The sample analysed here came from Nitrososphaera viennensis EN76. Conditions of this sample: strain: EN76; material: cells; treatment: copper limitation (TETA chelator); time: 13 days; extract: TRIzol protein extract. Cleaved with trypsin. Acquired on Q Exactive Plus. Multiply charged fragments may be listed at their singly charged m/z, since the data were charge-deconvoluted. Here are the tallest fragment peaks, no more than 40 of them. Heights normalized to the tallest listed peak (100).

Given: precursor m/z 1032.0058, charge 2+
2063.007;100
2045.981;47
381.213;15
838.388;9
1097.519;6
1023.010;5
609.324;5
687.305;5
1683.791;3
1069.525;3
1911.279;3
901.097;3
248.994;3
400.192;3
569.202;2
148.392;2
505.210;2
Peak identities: y3 at 381.213 | y5 at 609.324 | y7 at 838.388 | b3 at 400.192 | b6 at 687.305 | b10 at 1097.519 | a10 at 1069.525 | parent at 2063.007
Putative peptide: QRDEASPEAIKNDLDFSK
Match confidence: fairly high, 90%
Other candidates: none close
Modified residues: none
Chemical formula: C87H139N25O33
Theoretical neutral mass: 2061.9967 Da
Explained intensity: 67%
Backbone bonds with an ion: 6 of 17
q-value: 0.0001
Protein: Adenylate kinase (adkA, A0A060HR20)
Taxon: Nitrososphaera viennensis